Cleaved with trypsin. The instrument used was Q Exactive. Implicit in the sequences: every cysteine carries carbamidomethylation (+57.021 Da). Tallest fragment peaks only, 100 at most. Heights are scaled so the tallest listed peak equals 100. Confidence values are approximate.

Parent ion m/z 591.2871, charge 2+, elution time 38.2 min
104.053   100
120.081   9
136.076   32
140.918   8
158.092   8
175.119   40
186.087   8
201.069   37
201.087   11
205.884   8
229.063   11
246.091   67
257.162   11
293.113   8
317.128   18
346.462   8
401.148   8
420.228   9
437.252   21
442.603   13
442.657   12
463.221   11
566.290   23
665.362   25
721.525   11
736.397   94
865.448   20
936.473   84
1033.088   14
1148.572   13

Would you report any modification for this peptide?
No, there is none to report.

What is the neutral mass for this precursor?
1180.560 Da, found by subtracting 1.00728 from the m/z and multiplying the difference by 2.

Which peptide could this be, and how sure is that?
#1 MNAEAVEYVR | 0.99

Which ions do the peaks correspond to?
[(104.05, "imm M"), (136.08, "imm Y"), (158.09, "y1-NH3"), (175.12, "y1"), (186.09, "internal-NA"), (201.09, "internal-AE"), (229.06, "b2-NH3"), (246.09, "b2"), (257.16, "y2-NH3"), (293.11, "internal-EY"), (317.13, "b3"), (420.23, "y3-NH3"), (437.25, "y3"), (463.22, "internal-AVEY"), (566.29, "y4"), (665.36, "y5"), (736.40, "y6"), (865.45, "y7"), (936.47, "y8")]

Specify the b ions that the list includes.
b2 and b3.

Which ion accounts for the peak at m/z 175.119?
It is y1 at m/z 175.119: the last residue (R), charge 1+.

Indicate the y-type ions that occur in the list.
y1, y3, y4, y5, y6, y7 and y8.

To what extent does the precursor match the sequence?
The expected m/z is 591.2846, making the error +4.2 ppm.